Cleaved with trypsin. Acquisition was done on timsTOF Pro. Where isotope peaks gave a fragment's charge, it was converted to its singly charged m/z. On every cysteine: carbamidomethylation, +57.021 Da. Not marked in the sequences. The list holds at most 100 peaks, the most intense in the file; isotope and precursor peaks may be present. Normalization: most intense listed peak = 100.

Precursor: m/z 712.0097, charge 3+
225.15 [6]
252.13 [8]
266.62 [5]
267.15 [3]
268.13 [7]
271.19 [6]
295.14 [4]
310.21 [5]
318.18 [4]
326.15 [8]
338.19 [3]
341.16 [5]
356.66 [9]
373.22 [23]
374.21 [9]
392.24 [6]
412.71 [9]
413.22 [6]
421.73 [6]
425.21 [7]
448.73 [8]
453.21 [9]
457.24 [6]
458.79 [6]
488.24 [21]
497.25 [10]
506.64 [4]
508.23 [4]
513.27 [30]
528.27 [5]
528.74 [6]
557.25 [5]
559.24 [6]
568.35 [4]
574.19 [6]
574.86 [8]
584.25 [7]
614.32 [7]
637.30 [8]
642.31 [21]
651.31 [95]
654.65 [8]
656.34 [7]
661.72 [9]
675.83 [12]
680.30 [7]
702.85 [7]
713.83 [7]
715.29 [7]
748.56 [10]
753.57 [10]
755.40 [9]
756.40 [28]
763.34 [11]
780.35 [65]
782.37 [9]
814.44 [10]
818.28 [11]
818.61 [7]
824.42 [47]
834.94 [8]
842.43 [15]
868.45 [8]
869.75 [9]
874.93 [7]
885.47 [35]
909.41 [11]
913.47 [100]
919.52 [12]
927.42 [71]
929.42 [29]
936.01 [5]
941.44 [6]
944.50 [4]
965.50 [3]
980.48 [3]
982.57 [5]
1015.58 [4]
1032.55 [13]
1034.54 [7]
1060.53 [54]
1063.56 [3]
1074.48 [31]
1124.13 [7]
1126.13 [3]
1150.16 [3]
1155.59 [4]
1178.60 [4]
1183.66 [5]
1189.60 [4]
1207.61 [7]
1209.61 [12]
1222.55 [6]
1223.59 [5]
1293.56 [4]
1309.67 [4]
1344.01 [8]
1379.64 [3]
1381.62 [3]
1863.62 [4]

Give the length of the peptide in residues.
The peptide is 17 residues long.

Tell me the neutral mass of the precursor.
2133.007 Da, i.e. (m/z − 1.00728) × 3.

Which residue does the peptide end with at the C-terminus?
Residue: arginine (R).

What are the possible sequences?
RLQDELSAFFFEYDTPR, high

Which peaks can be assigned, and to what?
326.15 (y5 2+), 373.22 (y3), 413.22 (b7-NH3 2+), 448.73 (b8-NH3 2+), 457.24 (b8 2+), 488.24 (y4), 513.27 (b4), 528.74 (y8-H2O 2+), 642.31 (b5), 651.31 (y5), 755.40 (b6), 780.35 (y6), 814.44 (a7), 824.42 (b7-H2O), 842.43 (b7), 885.47 (a8), 909.41 (y7-H2O), 913.47 (b8), 927.42 (y7), 1032.55 (a9), 1060.53 (b9), 1074.48 (y8), 1189.60 (b10-H2O), 1207.61 (b10), 1379.64 (y11)

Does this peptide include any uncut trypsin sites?
Missed cleavage count: 1; located after R1.

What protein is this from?
P2X purinoceptor 1 (P2rx1, P51576), residues 4 to 20.

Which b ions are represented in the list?
b4, b5, b6, b7, b8, b9 and b10.